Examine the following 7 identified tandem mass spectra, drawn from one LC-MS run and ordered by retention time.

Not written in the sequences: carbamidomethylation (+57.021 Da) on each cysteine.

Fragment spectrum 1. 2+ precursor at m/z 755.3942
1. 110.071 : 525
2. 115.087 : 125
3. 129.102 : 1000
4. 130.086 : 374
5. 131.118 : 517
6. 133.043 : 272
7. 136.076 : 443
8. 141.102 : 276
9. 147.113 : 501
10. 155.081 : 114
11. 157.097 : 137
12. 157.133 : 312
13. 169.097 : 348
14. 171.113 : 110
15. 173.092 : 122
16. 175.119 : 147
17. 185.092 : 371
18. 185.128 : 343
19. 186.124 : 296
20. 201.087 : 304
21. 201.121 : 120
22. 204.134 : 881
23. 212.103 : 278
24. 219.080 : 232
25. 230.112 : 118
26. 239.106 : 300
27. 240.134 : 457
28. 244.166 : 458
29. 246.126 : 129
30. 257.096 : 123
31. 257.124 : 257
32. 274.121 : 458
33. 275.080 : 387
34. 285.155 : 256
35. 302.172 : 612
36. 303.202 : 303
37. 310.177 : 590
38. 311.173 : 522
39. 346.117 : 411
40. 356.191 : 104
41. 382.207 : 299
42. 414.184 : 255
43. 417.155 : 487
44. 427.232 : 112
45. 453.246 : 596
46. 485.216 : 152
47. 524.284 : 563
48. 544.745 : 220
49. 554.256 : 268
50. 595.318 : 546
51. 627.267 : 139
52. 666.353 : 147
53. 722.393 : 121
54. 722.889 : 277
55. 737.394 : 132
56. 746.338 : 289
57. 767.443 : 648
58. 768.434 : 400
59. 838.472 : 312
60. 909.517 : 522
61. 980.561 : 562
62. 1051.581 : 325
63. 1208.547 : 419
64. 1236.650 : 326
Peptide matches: {"LCGGAAAAAPAAAAAAPK": "probable, 90%"}
Peak annotations: y1-18 = 129.102 | y1-17 = 130.086 | immonium C(cam) = 133.043 | y1 = 147.113 | AAP internal = 240.134 | y2 = 244.166 | a2 = 246.126 | GGAA internal = 257.124 | b2 = 274.121 | CGG internal = 275.080 | AAAA internal = 285.155 | AAAP internal = 311.173 | CGGA internal = 346.117 | PAAAA internal = 382.207 | PAAAAA internal = 453.246 | y9 = 767.443 | y10 = 838.472 | y11 = 909.517 | y12 = 980.561 | y13 = 1051.581 | y16 = 1236.650

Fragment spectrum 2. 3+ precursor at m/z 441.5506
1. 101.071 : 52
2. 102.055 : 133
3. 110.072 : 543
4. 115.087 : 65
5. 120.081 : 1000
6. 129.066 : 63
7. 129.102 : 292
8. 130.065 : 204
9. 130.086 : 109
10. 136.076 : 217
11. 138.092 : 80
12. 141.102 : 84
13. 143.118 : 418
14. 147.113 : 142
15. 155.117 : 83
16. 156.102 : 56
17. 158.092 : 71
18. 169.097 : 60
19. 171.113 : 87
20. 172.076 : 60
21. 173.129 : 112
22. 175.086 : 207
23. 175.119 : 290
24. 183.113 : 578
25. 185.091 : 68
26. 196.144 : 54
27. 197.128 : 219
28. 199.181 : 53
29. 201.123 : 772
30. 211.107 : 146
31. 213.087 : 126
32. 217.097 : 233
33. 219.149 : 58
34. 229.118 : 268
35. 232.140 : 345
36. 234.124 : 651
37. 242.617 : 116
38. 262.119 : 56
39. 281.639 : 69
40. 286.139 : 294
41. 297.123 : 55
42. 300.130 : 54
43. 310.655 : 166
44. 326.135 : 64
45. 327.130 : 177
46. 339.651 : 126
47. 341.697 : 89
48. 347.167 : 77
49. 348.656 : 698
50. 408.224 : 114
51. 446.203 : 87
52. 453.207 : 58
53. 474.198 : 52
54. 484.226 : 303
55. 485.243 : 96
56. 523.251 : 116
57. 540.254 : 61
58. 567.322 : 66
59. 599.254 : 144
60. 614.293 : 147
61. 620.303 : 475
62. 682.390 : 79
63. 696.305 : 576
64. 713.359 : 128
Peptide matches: {"EVDLGIPDHDGR": "secure, 99%"}
Peak annotations: a1 = 102.055 | immonium H = 110.072 | y1-17 = 158.092 | y1 = 175.119 | a2 = 201.123 | b2-18 = 211.107 | b2 = 229.118 | y2 = 232.140 | y4^2+ = 242.617 | DLG internal = 286.139 | y5^2+ = 300.130 | b3-18 = 326.135 | y6-18^2+ = 339.651 | y3 = 347.167 | y6^2+ = 348.656 | y4 = 484.226 | y5 = 599.254 | y6 = 696.305

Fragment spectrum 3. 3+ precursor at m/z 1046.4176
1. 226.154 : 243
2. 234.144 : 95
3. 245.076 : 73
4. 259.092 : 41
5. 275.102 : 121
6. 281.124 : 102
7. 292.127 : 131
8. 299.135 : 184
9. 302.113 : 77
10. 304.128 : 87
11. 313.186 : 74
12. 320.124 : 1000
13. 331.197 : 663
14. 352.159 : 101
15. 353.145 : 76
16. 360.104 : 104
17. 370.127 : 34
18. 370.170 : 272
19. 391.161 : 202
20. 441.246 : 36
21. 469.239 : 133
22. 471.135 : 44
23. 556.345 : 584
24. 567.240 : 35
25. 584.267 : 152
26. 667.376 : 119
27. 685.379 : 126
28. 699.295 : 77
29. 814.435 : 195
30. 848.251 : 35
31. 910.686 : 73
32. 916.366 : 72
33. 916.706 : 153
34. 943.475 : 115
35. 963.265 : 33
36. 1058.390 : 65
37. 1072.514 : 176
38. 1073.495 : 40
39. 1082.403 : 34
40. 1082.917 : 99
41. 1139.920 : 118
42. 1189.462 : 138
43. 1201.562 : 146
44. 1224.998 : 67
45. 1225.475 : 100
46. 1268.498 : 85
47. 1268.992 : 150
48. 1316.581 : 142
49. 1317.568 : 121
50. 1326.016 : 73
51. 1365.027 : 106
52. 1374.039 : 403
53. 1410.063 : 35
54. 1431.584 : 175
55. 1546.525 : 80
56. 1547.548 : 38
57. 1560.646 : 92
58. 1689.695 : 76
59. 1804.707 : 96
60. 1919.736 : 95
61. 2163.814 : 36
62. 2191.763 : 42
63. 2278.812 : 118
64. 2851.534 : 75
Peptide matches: {"DGFAPNSAVDDEDDEEDDEEEEEPKPSK": "secure, 99%"}
Peak annotations: PK internal = 226.154 | y2 = 234.144 | DE internal = 245.076 | EE internal = 259.092 | PNS-18 internal = 281.124 | a3 = 292.127 | PNS internal = 299.135 | b3-18 = 302.113 | y3-18 = 313.186 | b3 = 320.124 | y3 = 331.197 | DDE internal = 360.104 | APNS internal = 370.170 | b4 = 391.161 | PNSAV internal = 469.239 | y5 = 556.345 | PNSAVD internal = 584.267 | y6-18 = 667.376 | y6 = 685.379 | y7 = 814.435 | y8 = 943.475 | y9 = 1072.514 | y18^2+ = 1082.403 | y19^2+ = 1139.920 | y20^2+ = 1189.462 | y10 = 1201.562 | y21^2+ = 1224.998 | y22^2+ = 1268.498 | y22^2+ M+1 = 1268.992 | y11 = 1316.581 | y24-18^2+ = 1365.027 | y24^2+ = 1374.039 | y12 = 1431.584 | y13 = 1560.646 | y14 = 1689.695 | y15 = 1804.707 | y16 = 1919.736 | y18 = 2163.814 | y19 = 2278.812

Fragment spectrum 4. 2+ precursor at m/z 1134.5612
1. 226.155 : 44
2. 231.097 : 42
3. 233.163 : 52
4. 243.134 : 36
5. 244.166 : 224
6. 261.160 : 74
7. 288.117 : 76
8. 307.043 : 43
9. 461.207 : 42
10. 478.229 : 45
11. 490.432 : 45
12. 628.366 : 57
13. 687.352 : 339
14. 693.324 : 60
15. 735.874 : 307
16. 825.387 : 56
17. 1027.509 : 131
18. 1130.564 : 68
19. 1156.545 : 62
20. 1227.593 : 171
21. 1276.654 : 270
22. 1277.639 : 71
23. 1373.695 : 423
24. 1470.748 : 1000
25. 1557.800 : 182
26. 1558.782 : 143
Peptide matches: {"LFTEGYSPPPGETYTAIEAPK": "probable, 90%"}
Peak annotations: y2-18 = 226.155 | TE internal = 231.097 | a2 = 233.163 | IE internal = 243.134 | y2 = 244.166 | b2 = 261.160 | TEG internal = 288.117 | PPPGE internal = 478.229 | y6 = 628.366 | y13^2+ = 687.352 | b6-18 = 693.324 | y14^2+ = 735.874 | y12 = 1276.654 | y13 = 1373.695 | y14 = 1470.748

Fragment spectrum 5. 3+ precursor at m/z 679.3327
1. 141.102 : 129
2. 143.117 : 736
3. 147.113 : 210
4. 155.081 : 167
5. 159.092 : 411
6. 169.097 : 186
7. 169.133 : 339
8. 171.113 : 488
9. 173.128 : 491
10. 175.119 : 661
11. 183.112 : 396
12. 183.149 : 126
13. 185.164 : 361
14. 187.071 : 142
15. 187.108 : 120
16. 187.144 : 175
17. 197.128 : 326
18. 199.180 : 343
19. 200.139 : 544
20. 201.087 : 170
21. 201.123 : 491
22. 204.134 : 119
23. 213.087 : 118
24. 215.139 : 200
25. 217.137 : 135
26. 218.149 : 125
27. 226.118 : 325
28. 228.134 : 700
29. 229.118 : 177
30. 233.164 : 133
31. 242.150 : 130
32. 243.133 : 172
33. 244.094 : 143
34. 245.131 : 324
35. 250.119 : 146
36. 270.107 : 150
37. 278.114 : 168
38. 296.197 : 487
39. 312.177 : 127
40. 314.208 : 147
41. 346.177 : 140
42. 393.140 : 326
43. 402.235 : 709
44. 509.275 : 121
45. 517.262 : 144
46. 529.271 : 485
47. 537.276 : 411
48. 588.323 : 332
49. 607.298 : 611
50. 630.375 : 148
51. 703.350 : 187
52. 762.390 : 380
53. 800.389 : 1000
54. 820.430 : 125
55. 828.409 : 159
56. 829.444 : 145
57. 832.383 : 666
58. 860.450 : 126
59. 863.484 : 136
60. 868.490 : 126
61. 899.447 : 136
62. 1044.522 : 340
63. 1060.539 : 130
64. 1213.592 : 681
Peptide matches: {"AVINYDFPGNIEDYIHR": "probable, 90%"}
Peak annotations: a2 = 143.117 | b2 = 171.113 | y1 = 175.119 | y2 = 312.177 | NYD internal = 393.140 | y4 = 588.323 | y10^2+ = 607.298 | y5 = 703.350 | y6 = 832.383 | y10 = 1213.592

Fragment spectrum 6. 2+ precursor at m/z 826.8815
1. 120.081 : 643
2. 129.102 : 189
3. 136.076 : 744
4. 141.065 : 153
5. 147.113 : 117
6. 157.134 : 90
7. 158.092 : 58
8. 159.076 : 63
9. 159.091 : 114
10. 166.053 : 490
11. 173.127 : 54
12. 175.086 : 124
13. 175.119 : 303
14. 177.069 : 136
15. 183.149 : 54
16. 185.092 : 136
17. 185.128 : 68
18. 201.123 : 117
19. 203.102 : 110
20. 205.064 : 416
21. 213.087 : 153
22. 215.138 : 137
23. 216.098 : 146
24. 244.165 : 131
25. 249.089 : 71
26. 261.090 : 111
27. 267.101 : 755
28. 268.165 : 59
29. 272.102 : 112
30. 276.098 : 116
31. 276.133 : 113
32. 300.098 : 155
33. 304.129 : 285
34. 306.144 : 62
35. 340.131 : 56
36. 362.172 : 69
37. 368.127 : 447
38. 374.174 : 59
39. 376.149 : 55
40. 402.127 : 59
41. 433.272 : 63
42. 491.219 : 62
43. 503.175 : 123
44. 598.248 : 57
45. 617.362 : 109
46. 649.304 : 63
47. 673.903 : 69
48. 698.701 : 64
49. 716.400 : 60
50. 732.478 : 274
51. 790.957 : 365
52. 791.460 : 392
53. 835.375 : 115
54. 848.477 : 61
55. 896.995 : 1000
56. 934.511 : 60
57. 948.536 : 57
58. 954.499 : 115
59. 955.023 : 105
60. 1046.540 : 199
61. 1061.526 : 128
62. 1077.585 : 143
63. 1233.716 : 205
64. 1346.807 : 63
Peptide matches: {"TNDGDIVNAIMELTM[+15.9949]": "probable, 90%"}
Peak annotations: y1 = 166.053 | y2-64 = 203.102 | b2 = 216.098 | y2-18 = 249.089 | y2 = 267.101 | y3-18 = 362.172 | y4-18 = 491.219 | b5 = 503.175 | b6-18 = 598.248

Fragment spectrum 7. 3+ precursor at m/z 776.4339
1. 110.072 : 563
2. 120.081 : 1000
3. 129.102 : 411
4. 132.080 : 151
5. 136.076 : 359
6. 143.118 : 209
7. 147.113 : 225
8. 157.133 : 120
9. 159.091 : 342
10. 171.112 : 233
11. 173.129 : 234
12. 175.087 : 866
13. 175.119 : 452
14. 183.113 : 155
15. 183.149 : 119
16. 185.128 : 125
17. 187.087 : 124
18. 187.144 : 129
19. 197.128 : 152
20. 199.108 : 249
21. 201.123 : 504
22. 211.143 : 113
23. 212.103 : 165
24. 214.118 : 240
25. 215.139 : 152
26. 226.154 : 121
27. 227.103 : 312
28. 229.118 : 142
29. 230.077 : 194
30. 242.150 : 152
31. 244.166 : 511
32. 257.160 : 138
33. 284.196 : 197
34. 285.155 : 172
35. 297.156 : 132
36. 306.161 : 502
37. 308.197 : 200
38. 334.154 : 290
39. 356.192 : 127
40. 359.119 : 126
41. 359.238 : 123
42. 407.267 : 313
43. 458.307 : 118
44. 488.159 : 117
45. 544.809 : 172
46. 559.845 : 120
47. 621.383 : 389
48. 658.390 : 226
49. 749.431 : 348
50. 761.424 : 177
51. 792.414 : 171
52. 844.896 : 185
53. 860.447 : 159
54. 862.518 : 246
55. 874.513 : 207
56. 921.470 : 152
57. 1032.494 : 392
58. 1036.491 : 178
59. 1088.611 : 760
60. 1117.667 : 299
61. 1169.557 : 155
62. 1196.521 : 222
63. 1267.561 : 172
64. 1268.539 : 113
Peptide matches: {"MAPPLVTLLSSEPEIQYVALR": "probable, 90%"}
Peak annotations: immonium Y = 136.076 | a2 = 175.087 | y1 = 175.119 | VAL internal = 284.196 | PPL internal = 308.197 | y3 = 359.238 | PPLV internal = 407.267 | y4 = 458.307 | y9^2+ = 544.809 | y6 = 749.431 | y7 = 862.518 | y9 = 1088.611
Likely co-fragmented peptide: FWEVVSDEHGIDPTGTYHGDSDLQLER, charge 4, m/z 776.36; its peaks: b2 = 334.154 | y5 = 658.390 | y7 = 860.447 | y9 = 1032.494 | y10 = 1169.557

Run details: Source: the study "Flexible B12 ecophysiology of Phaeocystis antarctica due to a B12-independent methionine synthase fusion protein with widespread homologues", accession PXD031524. Organism(s): Phaeocystis antarctica. The protein sample was treated with trypsin for digestion. Measured on Q Exactive.